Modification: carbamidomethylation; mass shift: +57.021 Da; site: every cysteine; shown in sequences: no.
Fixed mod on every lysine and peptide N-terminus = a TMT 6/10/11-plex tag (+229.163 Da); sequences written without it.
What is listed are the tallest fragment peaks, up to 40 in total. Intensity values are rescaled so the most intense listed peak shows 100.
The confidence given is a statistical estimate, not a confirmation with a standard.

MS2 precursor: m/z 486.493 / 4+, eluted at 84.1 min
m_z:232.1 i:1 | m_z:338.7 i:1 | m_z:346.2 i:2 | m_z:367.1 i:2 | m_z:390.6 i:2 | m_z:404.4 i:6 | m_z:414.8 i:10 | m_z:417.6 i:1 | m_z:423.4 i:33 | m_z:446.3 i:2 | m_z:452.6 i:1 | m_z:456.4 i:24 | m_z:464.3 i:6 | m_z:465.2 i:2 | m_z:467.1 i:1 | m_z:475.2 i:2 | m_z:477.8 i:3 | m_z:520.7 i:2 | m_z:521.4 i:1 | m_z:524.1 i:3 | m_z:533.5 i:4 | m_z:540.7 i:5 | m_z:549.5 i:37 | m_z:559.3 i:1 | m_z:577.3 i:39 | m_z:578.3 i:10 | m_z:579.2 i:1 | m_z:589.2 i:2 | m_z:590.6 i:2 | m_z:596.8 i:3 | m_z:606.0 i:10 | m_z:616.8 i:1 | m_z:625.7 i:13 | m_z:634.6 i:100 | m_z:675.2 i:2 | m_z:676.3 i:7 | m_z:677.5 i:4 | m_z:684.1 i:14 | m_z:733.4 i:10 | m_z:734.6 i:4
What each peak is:
  520.7 y9++
  606.0 y11++ +IG
  634.6 y12++ +G
  684.1 y13++ +V
  464.3 b2 +FS
  577.3 b3 +L
  676.3 b4 +V
  733.4 b5 +G
  596.8 y11-H2O++
  549.5 y10++ or a3
  625.7 y12-NH3++ or y12-H2O++
  465.2 b2 iso1
  578.3 b3 iso1
  677.5 b4 iso1
  734.6 b5 iso1
Potential peptides:
1) FSLVGIGGQDLNEGNR, carrying a calcium ion in place of two protons (+37.947 Da) at an undetermined site - 0.90
Measured neutral mass: 1941.943 Da

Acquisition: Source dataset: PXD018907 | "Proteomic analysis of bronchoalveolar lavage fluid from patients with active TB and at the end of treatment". Species sampled: Homo sapiens. The sample: material: bronchoalveolar lavage fluid supernatant; mixed groups: active TB pretreatment and end of treatment in one TMT set; extract: albumin and IgG depleted, C18 StageTip fractionated peptides; fraction: fraction 6. Proteins were cut into peptides with trypsin. Spectra were acquired by CID fragmentation; the instrument was Orbitrap Fusion Lumos. Fragment masses are of low resolution, good to about 0.5 m/z.